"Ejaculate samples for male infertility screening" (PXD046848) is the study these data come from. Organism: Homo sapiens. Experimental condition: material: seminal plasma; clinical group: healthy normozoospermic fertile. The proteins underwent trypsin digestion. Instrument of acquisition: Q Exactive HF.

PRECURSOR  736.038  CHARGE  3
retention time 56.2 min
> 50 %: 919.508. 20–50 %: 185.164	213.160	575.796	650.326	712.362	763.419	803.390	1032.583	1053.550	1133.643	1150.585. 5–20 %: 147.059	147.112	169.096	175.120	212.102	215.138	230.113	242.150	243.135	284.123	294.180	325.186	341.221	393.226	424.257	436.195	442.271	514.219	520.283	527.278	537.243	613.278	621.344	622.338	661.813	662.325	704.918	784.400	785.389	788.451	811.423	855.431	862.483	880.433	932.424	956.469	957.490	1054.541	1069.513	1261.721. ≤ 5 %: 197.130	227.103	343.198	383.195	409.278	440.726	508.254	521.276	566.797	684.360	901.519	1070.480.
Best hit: LVIELSDNPGVHEPGEPEFK
P(correct): 0.85
Elemental formula: C99H152N24O33
Matched intensity: 19%
Bond coverage: 8 of 19
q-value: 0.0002
Organism: Homo sapiens
Order not fixed by the main ion series: L1-V2, I3-N8, P9-V11, P14-E16, P17-E18
Ions assigned: y1 (147.11) | y2 (294.18) | y4 (520.28) | y7 (803.39) | y8 (932.42) | y9 (1069.51) | y12^2 (661.81) | b2 (213.16) | y7-H2O (785.39) | a2 (185.16)